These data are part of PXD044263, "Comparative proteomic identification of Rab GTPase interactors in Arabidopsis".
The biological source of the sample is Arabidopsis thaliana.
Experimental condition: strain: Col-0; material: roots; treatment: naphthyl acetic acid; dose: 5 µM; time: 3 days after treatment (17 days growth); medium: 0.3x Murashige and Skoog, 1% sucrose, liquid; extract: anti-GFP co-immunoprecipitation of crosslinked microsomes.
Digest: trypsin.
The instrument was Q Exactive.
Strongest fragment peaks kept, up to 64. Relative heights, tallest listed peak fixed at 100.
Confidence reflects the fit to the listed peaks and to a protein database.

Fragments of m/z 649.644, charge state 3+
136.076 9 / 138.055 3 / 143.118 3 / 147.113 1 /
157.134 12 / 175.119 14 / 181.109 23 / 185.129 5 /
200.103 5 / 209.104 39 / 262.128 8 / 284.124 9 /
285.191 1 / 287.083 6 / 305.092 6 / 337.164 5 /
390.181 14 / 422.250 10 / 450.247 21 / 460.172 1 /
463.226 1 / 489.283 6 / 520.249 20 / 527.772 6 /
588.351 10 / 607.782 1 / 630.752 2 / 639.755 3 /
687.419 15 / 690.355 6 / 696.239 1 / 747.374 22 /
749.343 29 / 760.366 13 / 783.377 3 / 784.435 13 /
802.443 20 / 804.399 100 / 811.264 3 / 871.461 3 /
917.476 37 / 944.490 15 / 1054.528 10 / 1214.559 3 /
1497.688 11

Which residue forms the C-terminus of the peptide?
The residue is arginine (R).

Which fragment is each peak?
175.119: y1 +R; 489.283: y4 +QVS; 588.351: y5 +V; 687.419: y6 +V; 802.443: y7 +D; 917.476: y8 +D; 1054.528: y9 +H; 527.772: y9^2+; 1214.559: y10 +C[+57.0215]; 607.782: y10^2+; 1497.688: y13 +PAD; 749.343: y13^2+; 209.104: b2 +HA; 337.164: b4 +AG; 450.247: b5 +I; 630.752: b12^2+; 784.435: y7-18; 262.128: b3-18; 181.109: a2; 422.250: a5; 200.103: internal AAG; 284.124: internal PAD; 696.239: internal PADC[+57.0215]HD

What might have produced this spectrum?
HAAGIPADC[+57.0215]HDDVVQVSR (prob. 0.99)

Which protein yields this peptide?
Polyol transporter 5 (PLT5, Q8VZ80), residues 254 to 271; the same sequence is also encoded elsewhere (other genes: 1).

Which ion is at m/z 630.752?
At m/z 630.752 the ion is b12^2+, which denotes the first 12 residues (HAAGIPADCHDD), charge 2+.